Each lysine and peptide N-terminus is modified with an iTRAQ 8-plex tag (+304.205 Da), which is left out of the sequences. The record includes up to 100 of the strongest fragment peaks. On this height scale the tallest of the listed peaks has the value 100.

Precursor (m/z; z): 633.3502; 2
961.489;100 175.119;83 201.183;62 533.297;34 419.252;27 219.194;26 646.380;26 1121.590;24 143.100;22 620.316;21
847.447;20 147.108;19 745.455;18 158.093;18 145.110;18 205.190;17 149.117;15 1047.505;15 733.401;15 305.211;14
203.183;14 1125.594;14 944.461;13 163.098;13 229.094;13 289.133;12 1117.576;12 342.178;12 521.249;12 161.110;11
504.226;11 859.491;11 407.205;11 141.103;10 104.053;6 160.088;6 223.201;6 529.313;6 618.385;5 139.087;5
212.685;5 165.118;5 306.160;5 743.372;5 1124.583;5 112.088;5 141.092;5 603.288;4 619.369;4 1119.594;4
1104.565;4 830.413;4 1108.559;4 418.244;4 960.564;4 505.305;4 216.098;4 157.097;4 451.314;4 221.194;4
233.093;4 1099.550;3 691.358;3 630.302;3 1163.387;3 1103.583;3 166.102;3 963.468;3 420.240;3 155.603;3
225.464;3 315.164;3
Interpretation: NNIVNTMR
Est. probability: 0.99
Intensity explained: 40%
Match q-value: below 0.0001
Protein's organism: Acanthochromis polyacanthus
Marked peaks: 175.119 is y1; 306.160 is y2; 407.205 is y3; 521.249 is y4; 620.316 is y5; 733.401 is y6; 847.447 is y7; 419.252 is b1; 533.297 is b2; 646.380 is b3; 745.455 is b4; 859.491 is b5; 158.093 is y1-NH3; 289.133 is y2-NH3; 504.226 is y4-NH3; 603.288 is y5-NH3; 830.413 is y7-NH3; 505.305 is a2; 618.385 is a3; 315.164 is internal VNT; 104.053 is immonium M; 112.088 is immonium R-NH3; 305.211 is whole tag

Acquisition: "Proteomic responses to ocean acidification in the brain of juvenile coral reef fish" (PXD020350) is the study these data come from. Sample source (organism): Acanthochromis polyacanthus. Sample conditions: material: whole brain; time: juvenile, 5 weeks old; extract: protein, tryptic peptides, SCX fractionated; mixed channels: control and elevated CO2 (short-term, long-term, inter-generational) for sensitive and tolerant parental phenotypes. The enzyme used for digestion was trypsin. The instrument was Q Exactive HF.